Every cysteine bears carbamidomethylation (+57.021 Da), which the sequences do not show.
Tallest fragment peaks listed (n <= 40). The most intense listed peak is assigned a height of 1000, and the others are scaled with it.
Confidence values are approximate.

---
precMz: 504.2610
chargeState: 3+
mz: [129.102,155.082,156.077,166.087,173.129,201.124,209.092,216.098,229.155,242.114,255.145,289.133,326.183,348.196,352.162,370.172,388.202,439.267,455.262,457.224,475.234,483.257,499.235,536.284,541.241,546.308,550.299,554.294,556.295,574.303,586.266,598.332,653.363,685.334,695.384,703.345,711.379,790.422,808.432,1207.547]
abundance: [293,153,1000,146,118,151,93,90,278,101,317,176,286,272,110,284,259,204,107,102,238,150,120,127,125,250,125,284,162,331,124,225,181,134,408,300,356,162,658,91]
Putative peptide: CKVSVEPGSQIAVH
Certainty: 99%
Modifications: only the fixed ones; Chemical formula: C64H107N19O21S; Precursor mass error: +0.1 ppm; Bond coverage: 10 of 13; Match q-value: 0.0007; Protein's organism: Caenorhabditis elegans; Cleavage: one end was not made by the enzyme; Order taken from the database: C1-K2, G8-Q10
Interpreted peaks: 155.082 int PG, 156.077 y1, 216.098 int SQ, 242.114 int PGS, 255.145 y2, 289.133 b2, 326.183 y3, 370.172 int PGSQ, 388.202 b3, 439.267 y4, 457.224 b4-H2O, 475.234 b4, 483.257 int PGSQI, 546.308 a5, 550.299 y5-NH3, 554.294 int PGSQIA, 556.295 b5-H2O, 574.303 b5, 685.334 b6-H2O, 703.345 b6, 711.379 y7, 790.422 y8-H2O, 808.432 y8

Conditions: Sample origin: Caenorhabditis elegans. Conditions of this sample: strain: syp-4::ha(ie29); gfp::cosa-1(meIs8); genotype: HA-tagged SYP-4, GFP-tagged COSA-1; material: meiotic nuclei from germline; time: young adult (48 hours after L1); medium: peptone-enriched nematode growth medium with E. coli OP50; treatment: bait: anti-HA antibody (SYP-4::HA); extract: anti-HA immunoprecipitation, in-gel digestion. The sample was digested using chymotrypsin.